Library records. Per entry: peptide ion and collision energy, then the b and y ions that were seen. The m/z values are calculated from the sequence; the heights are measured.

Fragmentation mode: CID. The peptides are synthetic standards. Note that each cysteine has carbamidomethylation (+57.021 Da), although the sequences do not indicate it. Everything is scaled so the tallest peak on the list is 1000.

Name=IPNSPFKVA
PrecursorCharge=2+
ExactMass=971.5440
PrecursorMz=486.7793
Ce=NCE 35
           m/z    intensidade     atribuição
--------------------------------------------
      189.1234             83             y2
      211.1441             42             b2
      281.1734             21           y5++
      317.2183             31             y3
      325.1870             42             b3
      381.7109             10           y7++
      392.7213             73           b7++
      412.2191            135             b4
      430.2372           1000           y8++
      442.2554            740           b8++
      464.2867            302             y4
      561.3395            167             y5
      648.3715            104             y6
      656.3402             83             b6
      762.4145            188             y7
      784.4352            292             b7
      859.4672            115             y8
//

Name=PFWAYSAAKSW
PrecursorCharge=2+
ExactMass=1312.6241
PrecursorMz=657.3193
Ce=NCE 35
           m/z    intensidade     atribuição
--------------------------------------------
      205.0972            110             y1
      245.1284            450             b2
      292.1292            590             y2
      406.7005             20           y7++
      420.2242            350             y3
      431.2078            530             b3
      491.2613            370             y4
      502.2449           1000             b4
      511.7584             30           b9++
      535.2587             80           y9++
      555.2744            500          b10++
      562.2984            300             y5
      608.7929            130          y10++
      649.3304            860             y6
      665.3082            140             b5
      752.3402            200             b6
      812.3937            950             y7
      823.3774            160             b7
      883.4308            650             y8
      894.4145            550             b8
     1022.5094            540             b9
     1069.5101            790             y9
     1109.5415            390            b10
     1216.5786             90            y10
//

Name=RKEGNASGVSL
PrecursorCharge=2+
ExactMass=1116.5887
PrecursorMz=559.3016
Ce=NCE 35
           m/z    intensidade     atribuição
--------------------------------------------
      219.1339            308             y2
      285.2033             51             b2
      293.1588             13           b5++
      318.2024             26             y3
      328.6774             51           b6++
      372.1934             90           b7++
      375.2238             26             y4
      400.7041             90           b8++
      414.2459            179             b3
      450.2383           1000           b9++
      462.2558            128             y5
      471.2674            244             b4
      481.2511             64          y10++
      493.7543            910          b10++
      533.2930            128             y6
      585.3104            192             b5
      656.3475            372             b6
      704.3574             26             y8
      743.3795            244             b7
      800.4009            179             b8
      833.4000             26             y9
      899.4694            756             b9
      961.4949             26            y10
      986.5014             26            b10
//

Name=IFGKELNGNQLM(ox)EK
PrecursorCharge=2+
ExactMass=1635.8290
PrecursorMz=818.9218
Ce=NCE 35
           m/z    intensidade     atribuição
--------------------------------------------
      261.1598             55             b2
      276.1554             66             y2
      318.1812             33             b3
      423.1908            220             y3
      446.2762            132             b4
      475.2240             22           y8++
      487.2587             11           b9++
      536.2748            176             y4
      575.3188            385             b5
      607.8300             33          b11++
      660.3348            231          y11++
      664.3334            143             y5
      681.3477             77          b12++
      688.4028           1000             b6
      745.8690            143          b13++
      762.3798            461          y13++
      778.3763            835             y6
      802.4457            571             b7
      835.3978            494             y7
      859.4672             77             b8
      949.4407            703             y8
      973.5101             88             b9
     1062.5248            604             y9
     1101.5687            143            b10
     1191.5674            637            y10
     1214.6528            154            b11
     1319.6624             22            y11
     1361.6882             99            b12
     1376.6838            143            y12
     1490.7308             66            b13
//

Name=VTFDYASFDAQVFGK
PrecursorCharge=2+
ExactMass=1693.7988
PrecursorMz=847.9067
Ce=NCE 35
           m/z    intensidade     atribuição
--------------------------------------------
      348.1918             13             b3
      351.2027            397             y3
      382.7005             38           y7++
      450.2711            282             y4
      463.2187            192             b4
      499.7507             51           y9++
      578.3297            218             y5
      626.2820            154             b5
      649.3668            205             y6
      674.3144             26          y12++
      697.3192            423             b6
      747.8486            539          y13++
      764.3937            526             y7
      784.3512            269             b7
      798.3724             90          y14++
      911.4622            500             y8
      931.4196            205             b8
      998.4942           1000             y9
     1046.4465            205             b9
     1069.5312            692            y10
     1117.4836            115            b10
     1232.5946            269            y11
     1245.5422            231            b11
     1344.6107            346            b12
     1347.6216            128            y12
     1491.6791            282            b13
     1494.6899             77            y13
     1548.7006             51            b14
//

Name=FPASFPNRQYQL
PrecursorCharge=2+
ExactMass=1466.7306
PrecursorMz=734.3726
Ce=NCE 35
           m/z    intensidade     atribuição
--------------------------------------------
      245.1284             50             b2
      260.1605             30             y2
      316.1656             80             b3
      403.1976            100             b4
      423.2238             20             y3
      459.7432             40           y7++
      523.2643             70           b9++
      533.2775             50           y8++
      550.2660            170             b5
      551.2824             60             y4
      604.7960             60          b10++
      612.3120             20          y10++
      647.3188             10             b6
      660.8384            330          y11++
      668.8253            660          b11++
      707.3835             40             y5
      821.4265             30             y6
      917.4628             40             b8
      918.4792           1000             y7
     1045.5214             90             b9
     1065.5476            190             y8
     1152.5796            180             y9
     1208.5847            220            b10
     1223.6167            130            y10
//

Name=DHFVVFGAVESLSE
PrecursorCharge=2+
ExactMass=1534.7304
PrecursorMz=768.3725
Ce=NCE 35
           m/z    intensidade     atribuição
--------------------------------------------
      235.0925             50             y2
      253.0931             30             b2
      348.1765             30             y3
      400.1616             40             b3
      435.2086             80             y4
      437.2163             10           b8++
      486.7505             20           b9++
      499.2299            100             b4
      551.2719             70          b10++
      564.2512            160             y5
      594.7878             80          b11++
      598.2984            250             b5
      651.3299           1000          b12++
      663.3196            250             y6
      694.8459            410          b13++
      710.8590            110          y13++
      734.3567             30             y7
      745.3668            270             b6
      791.3781             60             y8
      802.3882             30             b7
      873.4254            280             b8
      938.4465            220             y9
      972.4938            320             b9
     1037.5150             90            y10
     1101.5364            210            b10
     1136.5834             30            y11
     1188.5684             80            b11
     1283.6519            210            y12
     1301.6525             90            b12
     1388.6844             20            b13
//

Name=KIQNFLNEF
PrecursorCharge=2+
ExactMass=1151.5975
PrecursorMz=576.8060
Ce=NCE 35
           m/z    intensidade     atribuição
--------------------------------------------
      166.0863             70             y1
      242.1863             40             b2
      295.1288             80             y2
      370.2449            290             b3
      372.7238             20           b6++
      409.1718            260             y3
      429.7452             30           b7++
      484.2878            160             b4
      494.2665           1000           b8++
      522.2559            240             y4
      631.3562            360             b5
      669.3243            160             y5
      744.4403            680             b6
      783.3672            300             y6
      858.4832            410             b7
      911.4258             60             y7
      987.5258            760             b8
//

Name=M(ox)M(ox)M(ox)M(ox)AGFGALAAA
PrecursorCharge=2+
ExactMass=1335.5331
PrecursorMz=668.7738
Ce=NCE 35
           m/z    intensidade     atribuição
--------------------------------------------
      473.2718             24             y6
      589.1489           1000             b4
      660.1860            157             b5
      864.2759             24             b7
      992.3345             48             b9
     1105.4185             36            b10
//

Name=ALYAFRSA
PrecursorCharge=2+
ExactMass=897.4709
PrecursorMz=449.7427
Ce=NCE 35
           m/z    intensidade     atribuição
--------------------------------------------
      177.0870             50             y2
      185.1284            310             b2
      240.6319             10           y4++
      333.1881            120             y3
      348.1918            360             b3
      357.6821            680           y6++
      361.7029             60           b6++
      405.2189            230           b7++
      414.2242            100           y7++
      419.2289            340             b4
      480.2565            500             y4
      551.2936            420             y5
      566.2973             40             b5
      714.3569           1000             y6
      722.3984            120             b6
      809.4304             40             b7
//

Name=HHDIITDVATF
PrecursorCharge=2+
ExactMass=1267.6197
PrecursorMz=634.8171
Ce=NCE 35
           m/z    intensidade     atribuição
--------------------------------------------
      267.1339            140             y2
      275.1251             20             b2
      338.1711             60             y3
      416.7010             50           b7++
      437.2395             10             y4
      466.2352            140           b8++
      501.7538            430           b9++
      503.2361             50             b4
      552.2664           1000             y5
      616.3202            260             b5
      653.3141             30             y6
      717.3679             30             b6
      766.3981             20             y7
      832.3948             80             b7
      931.4632            180             b8
     1002.5003            280             b9
     1103.5480             30            b10
//